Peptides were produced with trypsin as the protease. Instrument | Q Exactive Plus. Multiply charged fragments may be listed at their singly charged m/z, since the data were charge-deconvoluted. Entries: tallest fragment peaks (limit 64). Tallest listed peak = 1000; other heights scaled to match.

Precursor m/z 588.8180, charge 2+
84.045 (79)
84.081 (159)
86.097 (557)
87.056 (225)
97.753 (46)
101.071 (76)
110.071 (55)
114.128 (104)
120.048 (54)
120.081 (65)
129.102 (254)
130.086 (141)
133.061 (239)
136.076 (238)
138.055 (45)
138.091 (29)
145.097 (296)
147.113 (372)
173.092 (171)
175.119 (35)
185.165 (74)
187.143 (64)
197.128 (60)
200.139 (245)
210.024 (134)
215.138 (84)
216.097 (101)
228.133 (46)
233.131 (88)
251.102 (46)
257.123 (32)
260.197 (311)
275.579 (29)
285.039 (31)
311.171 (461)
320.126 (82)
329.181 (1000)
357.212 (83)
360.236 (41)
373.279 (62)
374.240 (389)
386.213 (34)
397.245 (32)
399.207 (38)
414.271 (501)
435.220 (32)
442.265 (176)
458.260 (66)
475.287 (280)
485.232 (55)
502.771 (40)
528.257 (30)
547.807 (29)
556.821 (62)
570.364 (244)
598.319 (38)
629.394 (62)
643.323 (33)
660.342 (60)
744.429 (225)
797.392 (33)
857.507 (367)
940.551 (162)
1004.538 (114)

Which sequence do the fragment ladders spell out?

The neutral mass calculated from the precursor m/z 588.8180 and charge 2+ is 1175.621 Da.

y series read C-terminus first; origin at water plus a proton (19.018):
y1 147.113: +128.095 = K
y2 260.197: +113.084 = L/I
y3 373.279: +113.082 = L/I
y5 629.394: +256.115 = maybe Q + Q
y6 744.429: +115.035 = D
y7 857.507: +113.078 = L/I
y8 1004.538: +147.031 = M(+15.99)
Gap from the last y ion to MH+: 172.09 = a gap that fits A + T (order open)

b fragments, read from the N-terminus, starting with one proton (1.007):
b2 173.092: +172.085 = a gap that fits A + T (order open)
b3 320.126: +147.034 = M(+15.99)

Result: [gap 172.085]M(+15.99)LD[gap 256.115]LLK, incomplete where a mass is shown. Leu and Ile weigh the same, so both are written L.

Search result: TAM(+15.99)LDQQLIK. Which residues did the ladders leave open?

- TA: calculated 172.085, observed 172.085
- QQ: calculated 256.117, observed 256.115
Calculated mass 1175.622 Da; observed 1175.621 Da.

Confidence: 0.99
Explained peaks: 147.113 is y1, 260.197 is y2, 373.279 is y3, 629.394 is y5, 744.429 is y6, 857.507 is y7, 1004.538 is y8, 502.771 is y8^2+, 173.092 is b2, 320.126 is b3, 129.102 is y1-H2O, 130.086 is y1-NH3, 145.097 is a2, 556.821 is parent-CH4SO^2+, 485.232 is LDQQ internal, 84.045 is imm. Q-NH3, 84.081 is imm. K-NH3, 86.097 is imm. L/I, 101.071 is imm. Q